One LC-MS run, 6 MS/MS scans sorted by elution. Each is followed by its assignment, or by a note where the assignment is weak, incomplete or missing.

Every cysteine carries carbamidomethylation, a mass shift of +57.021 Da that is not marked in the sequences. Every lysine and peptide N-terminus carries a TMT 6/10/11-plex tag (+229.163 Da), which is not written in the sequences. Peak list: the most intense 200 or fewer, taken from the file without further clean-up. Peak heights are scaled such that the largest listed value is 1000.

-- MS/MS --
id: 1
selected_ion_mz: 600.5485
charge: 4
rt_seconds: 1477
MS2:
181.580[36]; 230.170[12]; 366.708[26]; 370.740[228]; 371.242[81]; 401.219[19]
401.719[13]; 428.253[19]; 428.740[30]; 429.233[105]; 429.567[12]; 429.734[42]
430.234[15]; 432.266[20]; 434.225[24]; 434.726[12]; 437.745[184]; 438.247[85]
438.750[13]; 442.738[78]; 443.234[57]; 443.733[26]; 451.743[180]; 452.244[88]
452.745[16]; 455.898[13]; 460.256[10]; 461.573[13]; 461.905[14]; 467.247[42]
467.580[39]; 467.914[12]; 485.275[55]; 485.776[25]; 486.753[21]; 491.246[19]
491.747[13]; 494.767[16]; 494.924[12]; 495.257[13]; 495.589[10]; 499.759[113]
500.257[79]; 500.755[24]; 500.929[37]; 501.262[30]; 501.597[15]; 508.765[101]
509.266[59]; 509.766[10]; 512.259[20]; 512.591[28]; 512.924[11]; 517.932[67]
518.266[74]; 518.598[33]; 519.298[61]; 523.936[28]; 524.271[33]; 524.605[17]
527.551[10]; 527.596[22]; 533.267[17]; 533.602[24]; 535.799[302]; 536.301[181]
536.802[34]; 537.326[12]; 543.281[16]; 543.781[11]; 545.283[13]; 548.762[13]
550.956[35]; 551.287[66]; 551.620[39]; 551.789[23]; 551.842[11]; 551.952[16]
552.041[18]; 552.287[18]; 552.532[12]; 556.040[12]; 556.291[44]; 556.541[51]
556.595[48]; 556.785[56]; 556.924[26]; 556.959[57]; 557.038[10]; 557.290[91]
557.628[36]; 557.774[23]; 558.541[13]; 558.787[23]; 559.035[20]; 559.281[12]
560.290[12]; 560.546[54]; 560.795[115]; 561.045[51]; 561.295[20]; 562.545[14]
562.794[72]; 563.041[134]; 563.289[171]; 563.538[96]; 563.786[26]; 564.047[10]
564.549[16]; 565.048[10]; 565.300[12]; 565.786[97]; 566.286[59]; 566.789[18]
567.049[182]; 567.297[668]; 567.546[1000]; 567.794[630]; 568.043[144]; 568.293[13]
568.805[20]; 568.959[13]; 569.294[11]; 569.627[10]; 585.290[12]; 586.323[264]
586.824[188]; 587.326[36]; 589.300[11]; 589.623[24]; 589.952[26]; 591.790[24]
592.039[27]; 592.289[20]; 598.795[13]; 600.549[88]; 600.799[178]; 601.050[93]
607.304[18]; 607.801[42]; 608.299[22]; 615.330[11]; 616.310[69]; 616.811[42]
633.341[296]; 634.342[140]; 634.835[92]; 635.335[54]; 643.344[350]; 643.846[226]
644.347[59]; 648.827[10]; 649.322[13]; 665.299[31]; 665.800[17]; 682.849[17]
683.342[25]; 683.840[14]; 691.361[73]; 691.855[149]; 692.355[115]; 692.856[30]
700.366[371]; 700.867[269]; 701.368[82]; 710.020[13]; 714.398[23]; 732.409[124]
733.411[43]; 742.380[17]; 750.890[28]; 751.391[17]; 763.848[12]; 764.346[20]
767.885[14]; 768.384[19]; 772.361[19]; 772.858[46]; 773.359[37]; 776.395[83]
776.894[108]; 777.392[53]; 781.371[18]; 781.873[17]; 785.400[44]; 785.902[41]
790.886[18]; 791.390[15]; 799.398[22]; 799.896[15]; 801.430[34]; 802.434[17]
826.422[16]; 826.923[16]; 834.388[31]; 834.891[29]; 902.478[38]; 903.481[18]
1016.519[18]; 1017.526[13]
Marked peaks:
ion	m/z
y10^2	700.37
y9^2	643.34
y7^2	535.80
b4	633.34
y10^2+i	700.87
y8^2	586.32
y4^2	370.74
y9^2+i	643.85
y8^2+i	586.82
y7^2+i	536.30
parent^4+i	600.80
y10-NH3^2	691.86
b4+i	634.34
b5	732.41
y10-NH3^2+i	692.36
y9^3	429.23
parent^4+2i	601.05
y9-NH3^2	634.84
parent^4	600.55
y10^2+2i	701.37
y4^2+i	371.24
y10-H2O^2	691.36
b4-NH3	616.31
b3	519.30
y9^2+2i	644.35
y6^2	485.28
y9-NH3^2+i	635.34
y12^3	556.60
y12-H3PO4^2	785.40
b5+i	733.41
y10^3	467.25
y12-H3PO4^2+i	785.90
y10^3+i	467.58
b7-H3PO4	902.48
y11^3	500.93
y8^2+2i	587.33
y7^2+2i	536.80
b6-H3PO4	801.43
y12^2	834.39
y10-NH3^2+2i	692.86
y11^3+i	501.26
y12^2+i	834.89
y11^2	750.89
y13^3+i	589.95
y6^2+i	485.78
y13^3	589.62
b5-H2O	714.40
b2	432.27
y5^2	428.25
b8-H3PO4	1016.52
b7-H3PO4+i	903.48
y11^2+i	751.39
y11-NH3^2	742.38
b6-H3PO4+i	802.43
y11^3+2i	501.60
b8-H3PO4+i	1017.53
y10^3+2i	467.91
y9^3+i	429.57
intact tag	230.17
b4-H2O	615.33
Match: TTSNVS(+79.97)TNNTTNDHARK (90%) / TTSNVST(+79.97)NNTTNDHARK (5%)
The site of the modification is ambiguous.
Protein: Uncharacterized protein (PF3D7_1115800, Q8IIK7)
Position in protein: 163-179

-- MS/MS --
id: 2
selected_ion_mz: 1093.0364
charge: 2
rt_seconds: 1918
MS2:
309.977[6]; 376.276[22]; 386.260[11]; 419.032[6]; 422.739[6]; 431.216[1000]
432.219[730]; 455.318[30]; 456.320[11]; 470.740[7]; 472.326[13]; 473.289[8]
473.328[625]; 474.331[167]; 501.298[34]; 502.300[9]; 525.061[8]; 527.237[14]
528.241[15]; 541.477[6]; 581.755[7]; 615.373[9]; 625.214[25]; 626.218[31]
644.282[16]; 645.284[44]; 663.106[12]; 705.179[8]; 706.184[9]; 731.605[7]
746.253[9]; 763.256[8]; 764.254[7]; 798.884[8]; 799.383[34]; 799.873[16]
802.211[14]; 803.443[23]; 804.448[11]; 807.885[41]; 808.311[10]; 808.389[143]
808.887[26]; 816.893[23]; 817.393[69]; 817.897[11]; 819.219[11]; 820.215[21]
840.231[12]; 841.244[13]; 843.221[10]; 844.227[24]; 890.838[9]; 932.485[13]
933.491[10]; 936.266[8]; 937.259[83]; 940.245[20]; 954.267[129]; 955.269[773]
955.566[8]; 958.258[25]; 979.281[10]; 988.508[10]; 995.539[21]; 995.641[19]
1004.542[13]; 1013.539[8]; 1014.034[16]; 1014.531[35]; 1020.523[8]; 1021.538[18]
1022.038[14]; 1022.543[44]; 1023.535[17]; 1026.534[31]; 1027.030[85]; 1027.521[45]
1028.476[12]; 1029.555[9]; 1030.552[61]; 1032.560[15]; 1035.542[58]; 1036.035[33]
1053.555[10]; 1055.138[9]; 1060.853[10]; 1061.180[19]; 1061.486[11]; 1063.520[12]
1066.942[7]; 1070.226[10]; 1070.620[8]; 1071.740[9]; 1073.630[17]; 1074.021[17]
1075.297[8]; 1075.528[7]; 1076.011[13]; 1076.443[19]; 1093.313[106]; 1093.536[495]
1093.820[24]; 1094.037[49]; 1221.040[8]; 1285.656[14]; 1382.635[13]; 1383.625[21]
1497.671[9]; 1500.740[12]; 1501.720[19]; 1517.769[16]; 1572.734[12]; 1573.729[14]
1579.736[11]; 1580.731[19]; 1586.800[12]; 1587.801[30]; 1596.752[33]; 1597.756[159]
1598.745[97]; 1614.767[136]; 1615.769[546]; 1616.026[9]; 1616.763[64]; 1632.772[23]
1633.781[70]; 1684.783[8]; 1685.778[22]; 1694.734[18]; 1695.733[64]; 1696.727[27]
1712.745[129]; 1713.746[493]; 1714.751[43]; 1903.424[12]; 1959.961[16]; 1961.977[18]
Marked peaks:
ion	m/z
y2	473.33
y2+i	474.33
b12-H3PO4	1614.77
b12	1712.75
b12-H3PO4^2	807.89
y7-NH3	1014.53
b2	501.30
y2-H2O	455.32
y5	803.44
y1	376.28
b12-H2O	1694.73
b9	1382.64
y6	932.49
y12-H3PO4	1586.80
y2-H2O+i	456.32
y5+i	804.45
y6+i	933.49
b2+i	502.30
y12	1684.78
y7-H2O	1013.54
Match: RDRS(+79.97)ENSVENTDPK (50%) / RDRSENS(+79.97)VENTDPK (40%)
The site of the modification is ambiguous.
Protein: Nucleosome assembly protein (PF3D7_0919000, Q8I2W3)
Position in protein: 3-16

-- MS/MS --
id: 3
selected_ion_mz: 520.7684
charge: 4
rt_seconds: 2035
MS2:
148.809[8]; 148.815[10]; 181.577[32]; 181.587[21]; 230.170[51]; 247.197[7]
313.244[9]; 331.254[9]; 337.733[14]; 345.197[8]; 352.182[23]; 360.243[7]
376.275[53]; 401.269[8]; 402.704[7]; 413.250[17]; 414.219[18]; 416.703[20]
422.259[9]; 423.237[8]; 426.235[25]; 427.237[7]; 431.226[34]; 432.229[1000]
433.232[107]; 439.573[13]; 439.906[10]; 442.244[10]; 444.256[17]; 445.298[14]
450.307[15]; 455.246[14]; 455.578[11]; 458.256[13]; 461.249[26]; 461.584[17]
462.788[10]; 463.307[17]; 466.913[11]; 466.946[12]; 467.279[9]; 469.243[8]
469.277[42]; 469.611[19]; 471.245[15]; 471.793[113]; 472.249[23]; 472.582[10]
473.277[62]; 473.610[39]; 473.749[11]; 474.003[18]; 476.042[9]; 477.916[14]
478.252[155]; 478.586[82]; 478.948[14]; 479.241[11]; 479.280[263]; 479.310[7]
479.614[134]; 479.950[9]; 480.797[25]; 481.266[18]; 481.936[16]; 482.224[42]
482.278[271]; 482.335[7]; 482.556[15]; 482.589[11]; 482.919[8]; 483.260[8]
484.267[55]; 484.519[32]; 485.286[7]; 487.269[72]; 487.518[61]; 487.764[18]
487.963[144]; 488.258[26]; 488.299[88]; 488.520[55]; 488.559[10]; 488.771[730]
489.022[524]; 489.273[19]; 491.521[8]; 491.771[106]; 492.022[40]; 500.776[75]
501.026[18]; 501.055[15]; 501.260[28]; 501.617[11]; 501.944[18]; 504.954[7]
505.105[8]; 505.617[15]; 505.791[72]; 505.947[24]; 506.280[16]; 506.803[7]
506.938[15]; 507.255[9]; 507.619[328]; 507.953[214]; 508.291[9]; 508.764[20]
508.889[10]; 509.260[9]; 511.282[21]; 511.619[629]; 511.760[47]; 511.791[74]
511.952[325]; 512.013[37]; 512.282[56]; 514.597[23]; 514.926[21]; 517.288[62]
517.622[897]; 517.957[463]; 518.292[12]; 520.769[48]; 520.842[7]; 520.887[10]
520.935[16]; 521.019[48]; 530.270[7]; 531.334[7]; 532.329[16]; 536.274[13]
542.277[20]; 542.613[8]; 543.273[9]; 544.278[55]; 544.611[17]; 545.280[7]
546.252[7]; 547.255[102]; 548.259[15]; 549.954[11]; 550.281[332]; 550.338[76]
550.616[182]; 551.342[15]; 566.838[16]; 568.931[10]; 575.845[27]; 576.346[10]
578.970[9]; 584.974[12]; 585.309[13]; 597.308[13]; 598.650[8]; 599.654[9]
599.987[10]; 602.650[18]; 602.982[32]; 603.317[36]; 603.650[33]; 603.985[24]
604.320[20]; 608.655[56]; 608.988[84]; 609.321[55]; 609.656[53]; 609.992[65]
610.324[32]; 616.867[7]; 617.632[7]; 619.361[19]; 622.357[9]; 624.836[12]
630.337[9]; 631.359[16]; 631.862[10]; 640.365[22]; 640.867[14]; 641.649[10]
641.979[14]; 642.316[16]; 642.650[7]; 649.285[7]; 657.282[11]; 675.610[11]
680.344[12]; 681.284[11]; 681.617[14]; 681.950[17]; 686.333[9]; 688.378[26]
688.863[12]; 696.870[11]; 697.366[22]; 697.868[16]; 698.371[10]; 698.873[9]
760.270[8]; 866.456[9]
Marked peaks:
ion	m/z
b2	432.23
y10^3	550.28
y10^3+i	550.62
b2+i	433.23
b3	547.26
y3	550.34
y1	376.28
intact tag	230.17
parent^4	520.77
y7-H3PO4^2	575.85
b7^3	426.24
b4^2	352.18
y8-H3PO4^2	640.37
b5^2	416.70
y4-H3PO4	619.36
b2-H2O	414.22
y2	463.31
y3-H2O	532.33
y3+i	551.34
b3+i	548.26
b8^3	455.25
y2-H2O	445.30
y8-H3PO4^2+i	640.87
y8-H2O^2	680.34
y7^2	624.84
b8^3+i	455.58
y7-H3PO4^2+i	576.35
b11^3	568.93
b7-NH3^2	630.34
b4-NH3	686.33
Match: SDDRESKSS(+79.97)SSK (50%) / SDDRESKS(+79.97)SSSK (30%) / SDDRES(+79.97)KSSSSK (15%)
The site of the modification is ambiguous.
Protein: Early transcribed membrane protein 4 (PF3D7_0423700, Q8IFM9)
Position in protein: 117-128

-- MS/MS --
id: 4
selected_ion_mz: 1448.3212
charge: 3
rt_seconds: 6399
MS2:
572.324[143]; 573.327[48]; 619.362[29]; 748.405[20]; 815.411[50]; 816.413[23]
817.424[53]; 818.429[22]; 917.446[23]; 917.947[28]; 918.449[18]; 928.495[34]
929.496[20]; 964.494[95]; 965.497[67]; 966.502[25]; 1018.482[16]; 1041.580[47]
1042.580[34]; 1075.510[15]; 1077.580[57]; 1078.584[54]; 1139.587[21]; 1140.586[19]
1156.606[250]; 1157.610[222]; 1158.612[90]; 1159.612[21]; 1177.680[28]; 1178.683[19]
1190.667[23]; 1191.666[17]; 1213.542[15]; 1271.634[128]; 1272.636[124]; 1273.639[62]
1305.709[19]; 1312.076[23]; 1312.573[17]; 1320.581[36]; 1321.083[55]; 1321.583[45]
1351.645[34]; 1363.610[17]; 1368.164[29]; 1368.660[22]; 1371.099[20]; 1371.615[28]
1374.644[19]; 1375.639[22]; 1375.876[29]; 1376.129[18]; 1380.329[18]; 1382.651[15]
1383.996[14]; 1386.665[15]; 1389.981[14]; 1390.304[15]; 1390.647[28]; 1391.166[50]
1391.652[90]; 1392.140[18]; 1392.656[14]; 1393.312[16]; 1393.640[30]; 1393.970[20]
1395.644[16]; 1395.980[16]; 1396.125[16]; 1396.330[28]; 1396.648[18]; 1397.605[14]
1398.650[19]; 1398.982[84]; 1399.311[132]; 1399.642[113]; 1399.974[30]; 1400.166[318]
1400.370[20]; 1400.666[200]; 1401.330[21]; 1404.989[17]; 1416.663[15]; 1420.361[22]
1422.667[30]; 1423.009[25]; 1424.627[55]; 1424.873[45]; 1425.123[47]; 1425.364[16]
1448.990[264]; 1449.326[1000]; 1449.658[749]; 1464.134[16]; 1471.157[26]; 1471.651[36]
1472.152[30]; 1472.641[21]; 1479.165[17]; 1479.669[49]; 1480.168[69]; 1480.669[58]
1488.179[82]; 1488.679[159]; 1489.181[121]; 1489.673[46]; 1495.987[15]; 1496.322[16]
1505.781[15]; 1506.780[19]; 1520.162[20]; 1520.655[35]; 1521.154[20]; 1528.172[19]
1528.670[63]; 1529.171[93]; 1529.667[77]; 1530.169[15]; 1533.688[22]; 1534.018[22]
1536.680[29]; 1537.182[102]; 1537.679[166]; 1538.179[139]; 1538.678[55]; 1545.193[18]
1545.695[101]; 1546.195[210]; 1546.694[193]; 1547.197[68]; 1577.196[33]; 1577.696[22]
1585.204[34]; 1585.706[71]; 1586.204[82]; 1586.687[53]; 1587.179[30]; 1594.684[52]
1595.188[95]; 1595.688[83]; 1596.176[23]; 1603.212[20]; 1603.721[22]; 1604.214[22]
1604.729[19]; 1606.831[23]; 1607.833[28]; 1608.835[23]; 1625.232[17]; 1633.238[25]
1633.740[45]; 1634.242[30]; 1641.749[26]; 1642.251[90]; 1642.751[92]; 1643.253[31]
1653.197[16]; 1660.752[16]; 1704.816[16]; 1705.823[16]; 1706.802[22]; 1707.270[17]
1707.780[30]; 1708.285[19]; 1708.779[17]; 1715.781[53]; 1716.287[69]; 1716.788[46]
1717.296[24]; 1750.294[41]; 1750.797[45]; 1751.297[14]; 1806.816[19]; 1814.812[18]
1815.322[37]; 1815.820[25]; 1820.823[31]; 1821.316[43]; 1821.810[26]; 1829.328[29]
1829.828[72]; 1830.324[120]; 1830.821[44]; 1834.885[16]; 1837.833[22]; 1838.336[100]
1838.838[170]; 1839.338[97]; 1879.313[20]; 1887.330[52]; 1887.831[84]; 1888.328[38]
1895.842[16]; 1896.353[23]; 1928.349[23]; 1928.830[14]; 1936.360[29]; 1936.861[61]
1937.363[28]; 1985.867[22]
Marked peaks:
ion	m/z
b8	1156.61
b8+i	1157.61
y23^2+2i	1537.68
b3	572.32
y23^2+3i	1538.18
b9	1271.63
b9+i	1272.64
y23^2+i	1537.18
y6-H3PO4	964.49
b24^2+2i	1529.17
b8+2i	1158.61
b24^2+3i	1529.67
y27-H3PO4^2+i	1716.29
y6-H3PO4+i	965.50
b24^2+i	1528.67
b9+2i	1273.64
y7-H3PO4	1077.58
y7-H3PO4+i	1078.58
y27-H3PO4^2	1715.78
y5-H3PO4	817.42
b5	815.41
b3+i	573.33
b7	1041.58
y27-H3PO4^2+2i	1716.79
b6	928.50
b7+i	1042.58
y3	619.36
y23^2	1536.68
y12-H3PO4+i	1607.83
b13^2+i	917.95
y6-H3PO4+2i	966.50
y27-H3PO4^2+3i	1717.30
y8-H3PO4	1190.67
b5+i	816.41
y12-H3PO4	1606.83
y12-H3PO4+2i	1608.84
b13^2	917.45
y5-H3PO4+i	818.43
b8-NH3	1139.59
b8+3i	1159.61
b6+i	929.50
y4	748.41
b8-NH3+i	1140.59
b24^2	1528.17
y11-H3PO4+i	1506.78
b13^2+2i	918.45
y24-H3PO4^2	1545.19
y8-H3PO4+i	1191.67
y11-H3PO4	1505.78
Match: NIDNELIDDRYNESNNNCSETSNNLLFS(+79.97)ENEK (99%)
Protein: Phospholipid-transporting ATPase, putative (PF3D7_1223400, Q8I5I3)
Position in protein: 227-258

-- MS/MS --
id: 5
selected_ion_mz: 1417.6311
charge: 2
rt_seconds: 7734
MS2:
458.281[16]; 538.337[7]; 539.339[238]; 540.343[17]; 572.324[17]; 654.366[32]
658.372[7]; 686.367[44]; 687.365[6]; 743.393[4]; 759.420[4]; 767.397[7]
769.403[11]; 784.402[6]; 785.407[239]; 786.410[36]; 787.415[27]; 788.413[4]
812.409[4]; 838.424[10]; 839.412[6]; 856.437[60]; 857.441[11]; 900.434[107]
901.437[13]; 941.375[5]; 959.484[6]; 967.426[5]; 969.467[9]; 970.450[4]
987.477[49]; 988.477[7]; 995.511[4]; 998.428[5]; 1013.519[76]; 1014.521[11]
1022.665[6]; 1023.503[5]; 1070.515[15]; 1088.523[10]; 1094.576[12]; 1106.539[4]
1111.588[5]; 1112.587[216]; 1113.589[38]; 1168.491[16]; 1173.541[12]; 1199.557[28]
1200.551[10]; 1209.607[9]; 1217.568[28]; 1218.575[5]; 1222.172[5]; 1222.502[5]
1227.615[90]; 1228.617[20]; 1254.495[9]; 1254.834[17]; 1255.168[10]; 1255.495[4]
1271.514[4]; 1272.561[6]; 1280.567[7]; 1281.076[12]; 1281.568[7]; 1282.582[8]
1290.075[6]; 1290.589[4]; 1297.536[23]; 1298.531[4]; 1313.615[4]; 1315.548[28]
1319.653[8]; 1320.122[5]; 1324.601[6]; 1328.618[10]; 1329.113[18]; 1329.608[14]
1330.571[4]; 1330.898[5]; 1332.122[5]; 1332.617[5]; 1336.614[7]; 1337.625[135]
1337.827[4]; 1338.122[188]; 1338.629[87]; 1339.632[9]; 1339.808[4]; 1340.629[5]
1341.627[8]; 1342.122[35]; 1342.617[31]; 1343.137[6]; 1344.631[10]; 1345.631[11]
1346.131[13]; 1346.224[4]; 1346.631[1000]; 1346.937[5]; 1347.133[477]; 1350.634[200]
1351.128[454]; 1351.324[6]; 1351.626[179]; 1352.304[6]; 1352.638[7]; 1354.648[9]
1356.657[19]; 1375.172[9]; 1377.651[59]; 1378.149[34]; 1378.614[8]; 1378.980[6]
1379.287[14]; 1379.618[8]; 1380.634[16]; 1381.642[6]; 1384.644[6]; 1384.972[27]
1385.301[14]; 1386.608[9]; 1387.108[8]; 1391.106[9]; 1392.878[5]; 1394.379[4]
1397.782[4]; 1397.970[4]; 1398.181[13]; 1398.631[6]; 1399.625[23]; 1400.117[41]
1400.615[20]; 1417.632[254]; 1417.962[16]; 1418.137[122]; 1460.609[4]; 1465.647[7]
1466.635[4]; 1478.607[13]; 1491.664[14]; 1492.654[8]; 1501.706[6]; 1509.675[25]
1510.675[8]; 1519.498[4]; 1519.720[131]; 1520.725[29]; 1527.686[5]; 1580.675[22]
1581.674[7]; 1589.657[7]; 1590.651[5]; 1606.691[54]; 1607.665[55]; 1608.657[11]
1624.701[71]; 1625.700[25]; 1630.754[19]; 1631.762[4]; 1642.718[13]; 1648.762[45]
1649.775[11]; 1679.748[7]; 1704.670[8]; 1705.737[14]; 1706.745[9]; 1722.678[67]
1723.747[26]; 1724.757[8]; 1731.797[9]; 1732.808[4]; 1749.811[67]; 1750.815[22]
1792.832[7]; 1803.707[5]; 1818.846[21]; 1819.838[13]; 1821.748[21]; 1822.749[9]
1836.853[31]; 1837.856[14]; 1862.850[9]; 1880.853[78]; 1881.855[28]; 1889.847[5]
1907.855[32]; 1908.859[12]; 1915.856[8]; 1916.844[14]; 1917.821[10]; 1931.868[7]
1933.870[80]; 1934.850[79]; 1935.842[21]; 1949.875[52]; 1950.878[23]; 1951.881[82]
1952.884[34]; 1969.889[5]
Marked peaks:
ion	m/z
parent^2	1417.63
y4	785.41
y2	539.34
y7	1112.59
y10	1519.72
parent^2+i	1418.14
y5	900.43
y8	1227.62
b15-H3PO4	1951.88
y13	1880.85
y6	1013.52
b12-H3PO4	1624.70
b12	1722.68
y12	1749.81
b6-H3PO4	856.44
b11	1607.67
y14-H3PO4	1949.88
b7-H3PO4	987.48
y11	1648.76
b4	686.37
y7+i	1113.59
y4+i	786.41
b15-H3PO4+i	1952.88
y3	654.37
b14-H3PO4	1836.85
y10+i	1520.73
b9-H3PO4	1217.57
b9	1315.55
y13+i	1881.86
y4+2i	787.42
b11-H3PO4	1509.68
b12-H3PO4+i	1625.70
b9-H2O	1297.54
y14-H3PO4+i	1950.88
y12+i	1750.82
b13	1821.75
y8+i	1228.62
y11-H2O	1630.75
y9	1356.66
b3	572.32
y2+i	540.34
b8-H2O	1168.49
b2	458.28
b10-H3PO4	1380.63
b14-H3PO4+i	1837.86
y5+i	901.44
b10	1478.61
y7-H2O	1094.58
y11+i	1649.78
y6+i	1014.52
b11+i	1608.66
b6-H3PO4+i	857.44
b5-H2O	769.40
b14-NH3	1917.82
b8-H3PO4	1088.52
y8-H2O	1209.61
b13+i	1822.75
y13-H2O	1862.85
y12-H2O	1731.80
b12-H2O	1704.67
b11-H3PO4+i	1510.68
b7-H3PO4+i	988.48
y4-H2O	767.40
a4	658.37
b4+i	687.37
b10-H3PO4+i	1381.64
y10-H2O	1501.71
b9-H3PO4+i	1218.58
y4+3i	788.41
y6-H2O	995.51
y11-H2O+i	1631.76
b10-H2O	1460.61
b9-H2O+i	1298.53
y12-H2O+i	1732.81
Match: VENNTS(+79.97)MTEYEDVIDMDYK (90%) / VENNT(+79.97)SMTEYEDVIDMDYK (5%)
The site of the modification is ambiguous.
Protein: Uncharacterized protein (PF3D7_1237900, Q8I544)
Position in protein: 858-876

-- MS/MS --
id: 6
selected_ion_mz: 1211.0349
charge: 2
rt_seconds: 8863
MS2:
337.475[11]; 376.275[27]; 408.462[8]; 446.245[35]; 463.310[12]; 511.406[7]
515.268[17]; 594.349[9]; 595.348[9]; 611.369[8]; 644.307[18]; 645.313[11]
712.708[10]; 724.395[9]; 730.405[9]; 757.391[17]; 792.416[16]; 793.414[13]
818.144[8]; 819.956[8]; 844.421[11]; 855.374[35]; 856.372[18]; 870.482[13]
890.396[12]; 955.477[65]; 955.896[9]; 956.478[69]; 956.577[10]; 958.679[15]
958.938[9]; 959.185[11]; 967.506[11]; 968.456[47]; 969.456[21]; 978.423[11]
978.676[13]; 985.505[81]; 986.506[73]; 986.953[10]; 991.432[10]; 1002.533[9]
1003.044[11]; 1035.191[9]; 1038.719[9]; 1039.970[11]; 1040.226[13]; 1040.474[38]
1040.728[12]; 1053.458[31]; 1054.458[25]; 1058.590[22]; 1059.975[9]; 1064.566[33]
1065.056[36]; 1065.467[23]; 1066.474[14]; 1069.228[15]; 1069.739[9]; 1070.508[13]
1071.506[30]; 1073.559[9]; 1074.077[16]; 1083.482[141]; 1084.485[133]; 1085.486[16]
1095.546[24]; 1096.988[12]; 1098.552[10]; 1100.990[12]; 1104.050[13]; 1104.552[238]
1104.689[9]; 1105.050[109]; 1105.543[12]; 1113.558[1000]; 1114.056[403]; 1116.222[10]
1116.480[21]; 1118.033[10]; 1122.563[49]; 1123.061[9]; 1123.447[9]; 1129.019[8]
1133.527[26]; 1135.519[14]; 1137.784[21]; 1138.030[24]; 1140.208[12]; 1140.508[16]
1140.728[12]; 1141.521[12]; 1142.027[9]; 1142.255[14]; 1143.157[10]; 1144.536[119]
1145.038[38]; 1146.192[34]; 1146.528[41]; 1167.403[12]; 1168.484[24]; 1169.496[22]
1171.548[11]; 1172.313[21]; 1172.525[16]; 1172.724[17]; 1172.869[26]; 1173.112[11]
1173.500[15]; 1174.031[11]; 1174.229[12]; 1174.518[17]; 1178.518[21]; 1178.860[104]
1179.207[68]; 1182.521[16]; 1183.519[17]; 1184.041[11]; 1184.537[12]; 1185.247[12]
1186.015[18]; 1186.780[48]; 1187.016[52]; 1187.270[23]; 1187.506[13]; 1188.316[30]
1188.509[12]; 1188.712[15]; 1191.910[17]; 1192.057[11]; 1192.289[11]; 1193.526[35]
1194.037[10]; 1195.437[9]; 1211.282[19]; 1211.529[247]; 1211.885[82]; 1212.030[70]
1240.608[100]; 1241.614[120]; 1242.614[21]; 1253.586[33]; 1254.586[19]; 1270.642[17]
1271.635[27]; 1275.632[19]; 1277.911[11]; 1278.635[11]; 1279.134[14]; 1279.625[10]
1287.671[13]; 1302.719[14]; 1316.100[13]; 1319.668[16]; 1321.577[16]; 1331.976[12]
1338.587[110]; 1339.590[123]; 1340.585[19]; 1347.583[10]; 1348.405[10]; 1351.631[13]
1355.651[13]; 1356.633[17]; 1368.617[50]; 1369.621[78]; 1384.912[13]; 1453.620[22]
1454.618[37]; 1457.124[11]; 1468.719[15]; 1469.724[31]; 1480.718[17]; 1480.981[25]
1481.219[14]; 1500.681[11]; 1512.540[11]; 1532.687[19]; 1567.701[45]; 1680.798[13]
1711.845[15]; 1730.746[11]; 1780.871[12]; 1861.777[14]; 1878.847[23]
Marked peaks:
ion	m/z
b7	1083.48
b7+i	1084.49
y9+i	1339.59
y9-H3PO4+i	1241.61
y9	1338.59
y9-H3PO4	1240.61
b7-H3PO4	985.51
b10+i	1369.62
b7-H3PO4+i	986.51
y6-H3PO4+i	956.48
y6-H3PO4	955.48
b10	1368.62
b6	968.46
y10+i	1454.62
b5	855.37
b2	446.25
b9	1253.59
y6	1053.46
y1	376.28
y6+i	1054.46
y7	1168.48
b7-H2O	1065.47
y10	1453.62
y7+i	1169.50
y9-H3PO4+2i	1242.61
b6+i	969.46
b9+i	1254.59
y9+2i	1340.59
b4-H3PO4	644.31
b5+i	856.37
b3-H3PO4	515.27
b5-H3PO4	757.39
b10-H3PO4	1270.64
y9-NH3	1321.58
y5-H3PO4	792.42
b8	1140.51
b7+2i	1085.49
y11-H3PO4	1468.72
b7-H2O+i	1066.47
b6-H3PO4	870.48
y5-H3PO4+i	793.41
y7-H3PO4	1070.51
y10-H3PO4	1355.65
y5	890.40
b8+i	1141.52
y2	463.31
b4-H3PO4+i	645.31
y3	594.35
Match: TDS(+79.97)EILDGLDYS(+79.97)EMSK (90%) / TDS(+79.97)EILDGLDYSEMS(+79.97)K (5%)
The site of the modification is ambiguous.
Protein: cAMP-dependent protein kinase regulatory subunit (PF3D7_1223100, Q7KQK0)
Position in protein: 81-96

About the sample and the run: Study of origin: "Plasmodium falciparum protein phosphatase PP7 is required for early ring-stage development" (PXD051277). This one is from Plasmodium falciparum 3D7. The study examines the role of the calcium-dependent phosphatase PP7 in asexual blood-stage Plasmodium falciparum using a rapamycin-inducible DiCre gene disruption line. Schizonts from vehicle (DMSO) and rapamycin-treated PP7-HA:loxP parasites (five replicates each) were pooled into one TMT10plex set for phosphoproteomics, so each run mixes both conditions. Sample conditions: strain: 3D7 DiCre PP7-HA:loxP; material: schizonts (saponin-lysed parasite pellet); medium: RPMI 1640 with Albumax II in human erythrocytes; extract: SMOAC phosphopeptide enrichment, basic reversed-phase fractionation; tmt channels: vehicle (DMSO) vs rapamycin-induced PP7 disruption, 5 each; fraction: fraction 4. Proteins were digested with trypsin. Spectra were recorded on Orbitrap Eclipse using CID fragmentation.